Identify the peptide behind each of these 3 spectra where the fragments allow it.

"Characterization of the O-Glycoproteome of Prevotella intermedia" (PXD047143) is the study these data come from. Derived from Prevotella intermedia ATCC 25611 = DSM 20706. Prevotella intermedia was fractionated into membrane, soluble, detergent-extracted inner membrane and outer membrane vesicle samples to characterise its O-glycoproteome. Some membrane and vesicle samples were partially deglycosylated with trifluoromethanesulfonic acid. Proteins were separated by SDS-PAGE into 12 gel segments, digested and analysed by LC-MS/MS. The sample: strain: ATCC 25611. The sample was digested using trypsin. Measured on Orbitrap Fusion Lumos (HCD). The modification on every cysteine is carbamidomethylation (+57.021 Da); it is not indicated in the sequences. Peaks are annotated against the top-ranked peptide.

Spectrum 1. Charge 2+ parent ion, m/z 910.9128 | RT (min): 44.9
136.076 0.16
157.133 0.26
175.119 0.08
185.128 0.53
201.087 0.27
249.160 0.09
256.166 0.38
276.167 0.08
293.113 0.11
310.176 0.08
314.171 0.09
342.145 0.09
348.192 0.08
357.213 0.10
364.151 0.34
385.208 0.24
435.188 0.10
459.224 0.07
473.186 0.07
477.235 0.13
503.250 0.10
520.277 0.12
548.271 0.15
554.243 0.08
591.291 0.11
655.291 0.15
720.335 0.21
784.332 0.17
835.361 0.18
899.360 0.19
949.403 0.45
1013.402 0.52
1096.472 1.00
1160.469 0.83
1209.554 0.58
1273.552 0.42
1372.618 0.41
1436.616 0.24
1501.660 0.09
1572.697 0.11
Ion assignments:
175.12 y1
276.17 y2
554.24 y4
655.29 y5
784.33 y6
899.36 y7
1013.40 y8
1160.47 y9
1273.55 y10
1436.62 y11
185.13 b2
256.17 b3
385.21 b4
548.27 b5
591.29 y5-CH4SO
720.34 y6-CH4SO
835.36 y7-CH4SO
949.40 y8-CH4SO
1096.47 y9-CH4SO
1209.55 y10-CH4SO
1372.62 y11-CH4SO
1501.66 y12-CH4SO
1572.70 y13-CH4SO
157.13 a2
357.21 a4
520.28 a5
201.09 internal-AE
293.11 internal-EY
314.17 internal-LAE
364.15 internal-AEY
477.24 internal-LAEY
136.08 imm Y
Hits:
1. ALAEYLFNDETMM[+15.9949]TR - 0.60
2. ALAEYLFNDETM[+15.9949]MTR - 0.40
From protein: Chaperone protein ClpB (clpB, A0A2G9IGD8)

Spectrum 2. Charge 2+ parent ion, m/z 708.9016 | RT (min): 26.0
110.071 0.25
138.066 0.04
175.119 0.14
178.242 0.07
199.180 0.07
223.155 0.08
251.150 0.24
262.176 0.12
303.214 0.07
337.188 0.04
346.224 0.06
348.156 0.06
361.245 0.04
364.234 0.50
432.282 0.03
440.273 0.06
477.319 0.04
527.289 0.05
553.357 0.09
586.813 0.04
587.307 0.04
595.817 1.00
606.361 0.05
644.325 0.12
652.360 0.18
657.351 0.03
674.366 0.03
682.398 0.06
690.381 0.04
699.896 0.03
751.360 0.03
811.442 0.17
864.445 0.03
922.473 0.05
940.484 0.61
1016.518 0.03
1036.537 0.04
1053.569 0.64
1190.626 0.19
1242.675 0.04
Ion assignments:
175.12 y1
303.21 y2
440.27 y3
553.36 y4
682.40 y5
811.44 y6
940.48 y7
1053.57 y8
527.29 y8 2+
1190.63 y9
595.82 y9 2+
652.36 y10 2+
364.23 b3
477.32 b4
606.36 b5
864.45 b7
1242.68 b10
922.47 y7-H2O
1036.54 y8-NH3
586.81 y9-H2O 2+
587.31 y9-NH3 2+
346.22 b3-H2O
199.18 a2
699.90 precursor-H2O 2+
223.16 internal-LH-CO
251.15 internal-LH
110.07 imm H
Hits:
1. LLHLEEELHKR - 0.99
Error: +0.1 ppm
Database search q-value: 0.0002
From protein: Chaperone protein ClpB (clpB, A0A2G9IGD8)

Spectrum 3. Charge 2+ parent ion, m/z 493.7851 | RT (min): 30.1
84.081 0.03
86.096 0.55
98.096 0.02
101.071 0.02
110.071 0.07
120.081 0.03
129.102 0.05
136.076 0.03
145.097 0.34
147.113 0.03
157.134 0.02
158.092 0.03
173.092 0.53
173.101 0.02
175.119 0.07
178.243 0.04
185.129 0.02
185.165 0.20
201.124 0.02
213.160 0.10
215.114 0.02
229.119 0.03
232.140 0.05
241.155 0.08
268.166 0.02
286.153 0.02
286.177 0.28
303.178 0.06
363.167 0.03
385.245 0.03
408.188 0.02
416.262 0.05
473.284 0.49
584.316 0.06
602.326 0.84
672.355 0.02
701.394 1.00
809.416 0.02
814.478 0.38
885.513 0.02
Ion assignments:
175.12 y1
232.14 y2
303.18 y3
416.26 y4
473.28 y5
602.33 y6
701.39 y7
814.48 y8
885.51 y9
173.09 b2
286.18 b3
385.25 b4
158.09 y1-NH3
215.11 y2-NH3
286.15 y3-NH3
584.32 y6-H2O
268.17 b3-H2O
145.10 a2
157.13 internal-AI-CO
185.13 internal-AI
185.17 internal-IV-CO
201.12 internal-VE-CO
213.16 internal-IV
229.12 internal-VE
86.10 imm L/I
Hits:
1. TAIVEGLAGR - 0.99
Error: +0.0 ppm
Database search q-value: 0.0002
From protein: Chaperone protein ClpB (clpB, A0A2G9IGD8)